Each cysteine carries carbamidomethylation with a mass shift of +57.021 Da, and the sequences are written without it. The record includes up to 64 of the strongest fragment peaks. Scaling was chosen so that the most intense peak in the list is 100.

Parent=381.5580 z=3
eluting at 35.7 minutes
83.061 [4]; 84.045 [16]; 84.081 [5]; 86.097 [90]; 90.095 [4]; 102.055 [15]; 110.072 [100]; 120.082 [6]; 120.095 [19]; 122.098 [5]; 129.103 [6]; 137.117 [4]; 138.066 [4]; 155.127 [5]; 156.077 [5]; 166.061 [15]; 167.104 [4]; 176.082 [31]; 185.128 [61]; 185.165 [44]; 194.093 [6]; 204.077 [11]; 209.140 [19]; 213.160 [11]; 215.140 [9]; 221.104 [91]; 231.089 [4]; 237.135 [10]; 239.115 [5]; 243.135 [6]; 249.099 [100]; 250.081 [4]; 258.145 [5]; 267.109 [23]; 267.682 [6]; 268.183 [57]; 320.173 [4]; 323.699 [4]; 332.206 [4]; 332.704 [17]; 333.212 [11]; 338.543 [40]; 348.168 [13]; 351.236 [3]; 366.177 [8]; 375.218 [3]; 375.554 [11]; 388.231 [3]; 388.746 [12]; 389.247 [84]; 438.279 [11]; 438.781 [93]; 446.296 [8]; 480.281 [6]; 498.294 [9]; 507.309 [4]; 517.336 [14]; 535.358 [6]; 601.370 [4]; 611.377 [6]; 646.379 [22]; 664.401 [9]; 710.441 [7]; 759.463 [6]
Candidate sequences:
  EHVIEALR(+10.01)R(+10.01) | very high
PTMs: a heavy SILAC label on R8 and a heavy SILAC label on R9
Elemental formula: C36[13C]12H83N9[15N]8O14
Intensity explained: 70%
Bonds covered: 7 of 8
Order not fixed by the main ion series: A6-L7
Assigned peaks:
- 249.099: b2-H2O
- 110.072: H immonium
- 438.781: y7²⁺
- 86.097: L/I immonium
- 389.247: y6²⁺
- 185.128: y1
- 268.183: y4²⁺
- 185.165: int(VI-CO)
- 338.543: y8³⁺
- 267.109: b2
- 209.140: int(HV-CO)
- 332.704: y5²⁺
- 84.045: E-H2O immonium
- 102.055: a1
- 348.168: b3-H2O
- 213.160: int(VI)
- 375.554: p-H2O³⁺
- 237.135: int(HV)
- 664.401: y5
- 215.140: int(IE-CO)
- 366.177: b3
- 243.135: int(IE)
- 480.281: int(EALR(+10.01))
- 535.358: y4
- 239.115: a2
- 507.309: y8²⁺
- 323.699: y5-H2O²⁺
- 351.236: y2

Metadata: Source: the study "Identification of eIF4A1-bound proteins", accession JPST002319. This sample is of Homo sapiens origin. Sample conditions: strain: HEK293; material: cells; extract: streptavidin pulldown; silac mix: light naive cells vs heavy SBP-tagged eIF4A1-expressing cells. The digest was prepared with trypsin. MS/MS acquired on Q Exactive.